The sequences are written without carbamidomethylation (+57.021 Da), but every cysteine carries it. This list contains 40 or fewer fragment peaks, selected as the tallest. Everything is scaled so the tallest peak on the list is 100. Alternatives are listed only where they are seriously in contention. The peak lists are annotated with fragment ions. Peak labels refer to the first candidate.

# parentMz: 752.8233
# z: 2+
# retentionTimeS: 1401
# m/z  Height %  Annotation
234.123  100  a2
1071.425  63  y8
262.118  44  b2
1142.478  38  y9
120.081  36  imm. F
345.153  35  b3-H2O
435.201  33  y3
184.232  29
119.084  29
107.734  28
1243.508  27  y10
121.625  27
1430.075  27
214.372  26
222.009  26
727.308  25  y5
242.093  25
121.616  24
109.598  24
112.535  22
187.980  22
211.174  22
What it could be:
1. NFTASEQEYCQK, probability 0.90
Modified residues: only the fixed ones; Share of listed intensity explained: 55%; Bond coverage: 5 of 11; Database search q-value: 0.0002; Neutral mass: 1503.632 Da; Stretches of unproven order: N1-F2, S5-Q7, E8-Y9, C10-K12

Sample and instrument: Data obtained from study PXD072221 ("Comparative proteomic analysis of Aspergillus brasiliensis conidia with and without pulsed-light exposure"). Organism: Aspergillus brasiliensis CBS 101740. The sample: strain: CBS 101740; material: conidia; treatment: pulsed light; dose: 1.24 J/cm2. The protein sample was treated with trypsin for digestion. The instrument was Q Exactive HF.